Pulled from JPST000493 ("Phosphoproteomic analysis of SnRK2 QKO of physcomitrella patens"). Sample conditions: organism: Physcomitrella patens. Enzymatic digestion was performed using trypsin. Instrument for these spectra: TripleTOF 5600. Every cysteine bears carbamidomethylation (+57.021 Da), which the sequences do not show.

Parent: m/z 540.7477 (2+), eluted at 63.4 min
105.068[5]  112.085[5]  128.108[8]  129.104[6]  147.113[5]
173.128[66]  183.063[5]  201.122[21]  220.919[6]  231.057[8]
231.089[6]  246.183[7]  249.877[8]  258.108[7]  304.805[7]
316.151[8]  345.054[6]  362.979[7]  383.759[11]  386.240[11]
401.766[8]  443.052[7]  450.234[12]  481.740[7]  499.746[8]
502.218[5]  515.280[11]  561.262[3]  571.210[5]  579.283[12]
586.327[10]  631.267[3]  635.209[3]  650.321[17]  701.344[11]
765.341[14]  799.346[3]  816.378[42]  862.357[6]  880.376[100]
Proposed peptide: SIDDAEGM(ox)VK (0.99)
Mods: oxidation on M8
Formula: C43H73N11O19S
Calculated monoisotopic mass: 1079.4805 Da
Explained intensity: 69%
Cleavages seen: 7 of 9
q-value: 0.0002
Precursor neutral mass: 1079.481 Da
Stretches of unproven order: S1-I2, G7-M8
Fragment ions: 129.104 -> y1-H2O, 147.113 -> y1, 173.128 -> a2, 201.122 -> b2, 246.183 -> y2, 258.108 -> internal AEG, 316.151 -> b3, 386.240 -> y4-CH4SO, 450.234 -> y4, 502.218 -> b5, 561.262 -> y5-H2O, 579.283 -> y5, 631.267 -> b6, 650.321 -> y6, 765.341 -> y7, 816.378 -> y8-CH4SO, 862.357 -> y8-H2O, 880.376 -> y8